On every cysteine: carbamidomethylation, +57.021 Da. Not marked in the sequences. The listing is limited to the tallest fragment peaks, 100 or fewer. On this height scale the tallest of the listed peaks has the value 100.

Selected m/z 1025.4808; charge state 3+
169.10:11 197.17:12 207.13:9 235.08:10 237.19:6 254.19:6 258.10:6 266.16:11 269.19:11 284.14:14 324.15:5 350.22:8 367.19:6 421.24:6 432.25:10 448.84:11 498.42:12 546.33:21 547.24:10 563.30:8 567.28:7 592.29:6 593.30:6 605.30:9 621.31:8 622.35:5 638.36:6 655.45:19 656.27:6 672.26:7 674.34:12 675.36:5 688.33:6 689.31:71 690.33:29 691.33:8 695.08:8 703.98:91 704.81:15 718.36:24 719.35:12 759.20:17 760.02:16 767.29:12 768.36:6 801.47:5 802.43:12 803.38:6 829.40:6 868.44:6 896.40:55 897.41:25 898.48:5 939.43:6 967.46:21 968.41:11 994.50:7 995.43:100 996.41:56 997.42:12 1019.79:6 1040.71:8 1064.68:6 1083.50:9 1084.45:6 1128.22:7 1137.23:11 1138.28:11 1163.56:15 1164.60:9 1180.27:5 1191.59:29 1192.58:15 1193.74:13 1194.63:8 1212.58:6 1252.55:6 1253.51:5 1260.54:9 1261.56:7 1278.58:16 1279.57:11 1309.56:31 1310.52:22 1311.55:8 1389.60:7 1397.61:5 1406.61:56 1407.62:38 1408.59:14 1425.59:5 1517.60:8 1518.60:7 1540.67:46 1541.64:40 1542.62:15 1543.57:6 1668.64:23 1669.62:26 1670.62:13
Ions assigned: 269.19 (y2 +NK[Label:13C(6)15N(2)]) | 432.25 (y3 +Y) | 592.29 (y4 +C) | 689.31 (y5 +P) | 802.43 (y6 +L) | 939.43 (y7 +H) | 1083.50 (y9 +GS) | 1212.58 (y10 +E) | 1309.56 (y11 +P) | 655.45 (y11^2) | 1406.61 (y12 +P) | 703.98 (y12^2) | 1040.71 (y18^2) | 254.19 (b2 +SR[Label:13C(6)15N(4)]) | 567.28 (b5 +PSE) | 284.14 (b5^2) | 638.36 (b6 +A) | 767.29 (b7 +E) | 896.40 (b8 +E) | 448.84 (b8^2) | 995.43 (b9 +V) | 498.42 (b9^2) | 1191.59 (b11 +PV) | 1278.58 (b12 +S) | 1425.59 (b13 +F) | 1540.67 (b14 +D) | 1668.64 (b15 +Q) | 1137.23 (b21^2) | 672.26 (y5-NH3) | 1389.60 (y12-NH3) | 421.24 (b4-NH3) | 621.31 (b6-NH3) | 1260.54 (b12-H2O) | 868.44 (a8) | 967.46 (a9) | 1163.56 (a11) | 690.33 (y5 M+1) | 768.36 (b7 M+1) | 803.38 (y6 M+1) | 897.41 (b8 M+1) | 1084.45 (y9 M+1) | 1192.58 (b11 M+1) | 1279.57 (b12 M+1) | 1310.52 (y11 M+1) | 1407.62 (y12 M+1) | 1541.64 (b14 M+1) | 1669.62 (b15 M+1)
Proposed peptides:
  SR[Label:13C(6)15N(4)]PSEAEEVPVSFDQPPEGSHLPCYNK[Label:13C(6)15N(2)]: 99%
Formula: C120[13C]12H198N30[15N]6O46S
Cleavages seen: 20 of 26
Measured neutral mass: 3073.421 Da
Residues the ladder does not order: S1-R2, P3-E5, P10-V11, G19-S20, N26-K27

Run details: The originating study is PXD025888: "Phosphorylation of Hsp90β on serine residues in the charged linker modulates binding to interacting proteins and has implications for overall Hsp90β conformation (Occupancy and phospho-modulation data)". Organism: Homo sapiens. MS used: Orbitrap Fusion. Fragment masses are of low resolution, good to about 0.5 m/z.